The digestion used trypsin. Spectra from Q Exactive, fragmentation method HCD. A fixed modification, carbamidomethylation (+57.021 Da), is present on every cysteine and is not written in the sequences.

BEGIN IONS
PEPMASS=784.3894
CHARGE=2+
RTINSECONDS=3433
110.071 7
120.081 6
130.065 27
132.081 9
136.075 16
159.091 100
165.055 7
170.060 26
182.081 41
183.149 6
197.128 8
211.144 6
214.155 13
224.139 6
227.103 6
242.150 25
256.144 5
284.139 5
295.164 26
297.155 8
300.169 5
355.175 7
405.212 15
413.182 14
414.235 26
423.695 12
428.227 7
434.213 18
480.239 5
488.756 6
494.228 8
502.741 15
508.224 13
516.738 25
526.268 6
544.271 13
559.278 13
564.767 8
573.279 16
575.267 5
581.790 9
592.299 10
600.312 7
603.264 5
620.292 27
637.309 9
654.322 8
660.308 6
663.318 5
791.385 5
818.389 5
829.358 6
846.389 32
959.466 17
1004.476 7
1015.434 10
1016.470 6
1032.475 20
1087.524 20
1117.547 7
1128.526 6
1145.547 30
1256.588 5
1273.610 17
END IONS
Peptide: WPAQHPEWLQLY
Confidence: 99%
Molecular formula: C77H102N18O18
Identified fragments: 182.081 -> y1; 295.164 -> y2; 284.139 -> b2; 355.175 -> b3; 620.292 -> b5; 846.389 -> b7; 423.695 -> b7++; 1032.475 -> b8; 516.738 -> b8++; 1145.547 -> b9; 573.279 -> b9++; 1273.610 -> b10; 637.309 -> b10++; 405.212 -> y3-H2O; 603.264 -> b5-NH3; 829.358 -> b7-NH3; 1015.434 -> b8-NH3; 508.224 -> b8-NH3++; 1128.526 -> b9-NH3; 564.767 -> b9-NH3++; 1256.588 -> b10-NH3; 256.144 -> a2; 592.299 -> a5; 818.389 -> a7; 1004.476 -> a8; 214.155 -> int LQ-CO; 227.103 -> int PE; 242.150 -> int LQ; 297.155 -> int PAQ; 300.169 -> int WL; 413.182 -> int PEW; 428.227 -> int WLQ; 434.213 -> int PAQH; 526.268 -> int PEWL; 654.322 -> int PEWLQ; 660.308 -> int PAQHPE; 110.071 -> immonium H; 136.075 -> immonium Y; 159.091 -> immonium W